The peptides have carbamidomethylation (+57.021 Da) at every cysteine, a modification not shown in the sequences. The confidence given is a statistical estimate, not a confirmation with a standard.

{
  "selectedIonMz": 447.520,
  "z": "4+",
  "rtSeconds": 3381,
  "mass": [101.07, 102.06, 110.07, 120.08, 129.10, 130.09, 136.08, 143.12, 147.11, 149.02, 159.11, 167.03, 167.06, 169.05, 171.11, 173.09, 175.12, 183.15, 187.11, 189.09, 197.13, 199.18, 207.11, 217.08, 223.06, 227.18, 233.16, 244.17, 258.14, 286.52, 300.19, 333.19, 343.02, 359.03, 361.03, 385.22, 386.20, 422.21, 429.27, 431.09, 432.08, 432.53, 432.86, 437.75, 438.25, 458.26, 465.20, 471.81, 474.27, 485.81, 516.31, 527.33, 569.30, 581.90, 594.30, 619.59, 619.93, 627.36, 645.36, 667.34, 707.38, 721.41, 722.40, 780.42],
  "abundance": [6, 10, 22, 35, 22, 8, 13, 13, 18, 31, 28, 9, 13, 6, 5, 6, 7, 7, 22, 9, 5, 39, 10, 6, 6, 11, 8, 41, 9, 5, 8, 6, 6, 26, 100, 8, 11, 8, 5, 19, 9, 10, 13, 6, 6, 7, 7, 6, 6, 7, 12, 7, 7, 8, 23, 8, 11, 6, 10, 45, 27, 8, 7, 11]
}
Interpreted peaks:
* 147.11 = y1
* 516.31 = y4
* 645.36 = y5
* 429.27 = b8++
* 286.52 = b8+++
* 485.81 = b9++
* 129.10 = y1-H2O
* 130.09 = y1-NH3
* 258.14 = y2-NH3
* 385.22 = y3-H2O
* 386.20 = y3-NH3
* 175.12 = b3-H2O++
* 527.33 = b10-H2O++
* 183.15 = a2
* 101.07 = immonium Q
* 102.06 = immonium E
Candidate: IPRPKPAPLTAEIQQK
Confidence in the match: 90%
Other candidates: none in contention
PTMs: none
Calculated monoisotopic mass: 1786.0465 Da
Matched intensity: 17%
Precursor neutral mass: 1786.051 Da

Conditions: Species sampled: Macaca mulatta. Sample details: material: cerebrospinal fluid. The proteins underwent trypsin digestion. For these measurements the instrument was Q Exactive and fragmentation was done by HCD.